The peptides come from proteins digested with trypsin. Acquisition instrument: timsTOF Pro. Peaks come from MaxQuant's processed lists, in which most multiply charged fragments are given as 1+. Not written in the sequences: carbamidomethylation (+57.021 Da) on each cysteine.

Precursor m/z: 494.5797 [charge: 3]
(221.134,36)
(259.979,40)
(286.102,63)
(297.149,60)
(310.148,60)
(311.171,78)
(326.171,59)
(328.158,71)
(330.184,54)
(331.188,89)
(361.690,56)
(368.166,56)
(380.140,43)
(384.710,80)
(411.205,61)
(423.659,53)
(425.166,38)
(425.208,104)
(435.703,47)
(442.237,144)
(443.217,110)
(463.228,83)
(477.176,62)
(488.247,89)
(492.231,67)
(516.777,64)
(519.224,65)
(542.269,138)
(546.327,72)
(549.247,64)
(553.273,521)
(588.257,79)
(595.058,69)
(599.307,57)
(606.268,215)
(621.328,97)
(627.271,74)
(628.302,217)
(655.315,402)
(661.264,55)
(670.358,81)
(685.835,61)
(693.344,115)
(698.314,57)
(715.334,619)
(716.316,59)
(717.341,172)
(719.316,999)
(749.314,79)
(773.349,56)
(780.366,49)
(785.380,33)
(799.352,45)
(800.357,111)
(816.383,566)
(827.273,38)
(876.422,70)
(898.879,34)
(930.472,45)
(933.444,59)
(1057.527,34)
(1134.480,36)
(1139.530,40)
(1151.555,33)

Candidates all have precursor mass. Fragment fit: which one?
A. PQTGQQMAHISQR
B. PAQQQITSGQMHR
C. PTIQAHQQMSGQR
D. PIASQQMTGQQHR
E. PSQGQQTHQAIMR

B; PAQQQITSGQMHR.

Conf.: 99%
Fragment matches:
y3-18: 425.21
y3: 443.22
b5: 553.27
y5: 628.30
y6-17: 698.31
y6: 715.33
y7-17: 799.35
y7: 816.38
y9: 1057.53